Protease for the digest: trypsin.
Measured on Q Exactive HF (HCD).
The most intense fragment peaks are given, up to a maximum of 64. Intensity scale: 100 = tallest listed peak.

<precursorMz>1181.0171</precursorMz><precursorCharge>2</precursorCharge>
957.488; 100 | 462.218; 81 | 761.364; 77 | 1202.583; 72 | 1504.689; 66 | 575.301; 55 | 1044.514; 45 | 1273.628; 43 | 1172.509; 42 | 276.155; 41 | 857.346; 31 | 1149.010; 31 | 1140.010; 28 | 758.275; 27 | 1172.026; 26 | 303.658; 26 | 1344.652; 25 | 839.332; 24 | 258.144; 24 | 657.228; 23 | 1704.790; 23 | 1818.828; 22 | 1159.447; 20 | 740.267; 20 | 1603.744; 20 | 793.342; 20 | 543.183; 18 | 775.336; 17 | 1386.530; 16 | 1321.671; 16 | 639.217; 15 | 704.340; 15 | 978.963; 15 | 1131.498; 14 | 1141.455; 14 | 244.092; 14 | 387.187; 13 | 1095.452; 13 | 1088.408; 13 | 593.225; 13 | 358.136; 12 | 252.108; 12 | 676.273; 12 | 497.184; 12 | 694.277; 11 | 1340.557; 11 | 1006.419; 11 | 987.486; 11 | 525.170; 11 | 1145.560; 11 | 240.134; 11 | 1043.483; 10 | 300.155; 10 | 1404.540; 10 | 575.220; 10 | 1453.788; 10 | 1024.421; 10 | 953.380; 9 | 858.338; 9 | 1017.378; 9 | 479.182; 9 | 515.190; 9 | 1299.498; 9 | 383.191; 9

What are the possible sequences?
EM[+15.9949]EHNTVC[+57.0215]AAGTSPVGEIGEEK
Probability correct: 99%

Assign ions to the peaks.
252.11 [internal HN], 258.14 [y(2)-H2O], 276.16 [y(2)], 300.16 [internal GEI], 383.19 [internal PVGE], 387.19 [y(3)-H2O], 462.22 [y(4)], 515.19 [a(4)], 525.17 [b(4)-H2O], 543.18 [b(4)], 575.30 [y(5)], 593.23 [b(5)-CH4SO], 639.22 [b(5)-H2O], 657.23 [b(5)], 694.28 [b(6)-CH4SO], 704.34 [y(6)], 740.27 [b(6)-H2O], 758.28 [b(6)], 761.36 [y(7)], 793.34 [b(7)-CH4SO], 839.33 [b(7)-H2O], 857.35 [b(7)], 957.49 [y(9)], 1017.38 [b(8)], 1044.51 [y(10)], 1088.41 [b(9)], 1095.45 [b(10)-CH4SO], 1145.56 [y(11)], 1149.01 [parent-CH4SO²⁺], 1159.45 [b(10)], 1172.03 [parent-H2O²⁺], 1172.51 [parent-NH3²⁺], 1202.58 [y(12)], 1273.63 [y(13)], 1299.50 [b(12)-H2O], 1344.65 [y(14)], 1386.53 [b(13)-H2O], 1404.54 [b(13)], 1504.69 [y(15)], 1603.74 [y(16)], 1704.79 [y(17)], 1818.83 [y(18)]

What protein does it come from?
Protein SON (SON, P18583, Homo sapiens), residues 1544 to 1565.

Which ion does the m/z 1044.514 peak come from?
For m/z 1044.514, the assignment is y(10): the last 10 residues (SPVGEIGEEK), charge 1+.